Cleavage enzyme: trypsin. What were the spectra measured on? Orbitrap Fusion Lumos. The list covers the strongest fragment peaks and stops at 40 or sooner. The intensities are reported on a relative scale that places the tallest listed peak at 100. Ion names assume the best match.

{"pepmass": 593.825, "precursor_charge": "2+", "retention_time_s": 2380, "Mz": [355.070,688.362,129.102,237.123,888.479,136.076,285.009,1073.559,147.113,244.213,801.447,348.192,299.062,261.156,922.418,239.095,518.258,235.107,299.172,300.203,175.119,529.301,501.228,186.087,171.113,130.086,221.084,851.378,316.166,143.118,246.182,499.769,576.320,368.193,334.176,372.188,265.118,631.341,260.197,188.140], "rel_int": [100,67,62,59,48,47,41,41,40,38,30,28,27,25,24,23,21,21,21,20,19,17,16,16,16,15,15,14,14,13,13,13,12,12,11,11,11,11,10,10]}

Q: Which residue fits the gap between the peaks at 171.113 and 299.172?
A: The interval measures 128.059 and matches glutamine (Q), residue mass 128.059.

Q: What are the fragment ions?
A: y1-H2O at 129.102, y1-NH3 at 130.086, a2 at 143.118, y1 at 147.113, b2 at 171.113, y2 at 261.156, b3 at 299.172, b4-H2O at 368.193, y3-H2O at 372.188, y9-H2O 2+ at 499.769, y4-NH3 at 501.228, y4 at 518.258, y5 at 631.341, y6 at 688.362, y7 at 801.447, y8 at 888.479, y10 at 1073.559

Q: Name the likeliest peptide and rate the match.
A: IGQSLGIQENK, 0.99

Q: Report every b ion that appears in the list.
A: b2 and b3.

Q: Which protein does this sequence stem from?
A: Ras GTPase-activating protein, putative (EHI_010720, C4LYV9), residues 332 to 342.

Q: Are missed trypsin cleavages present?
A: Missed cleavages: none.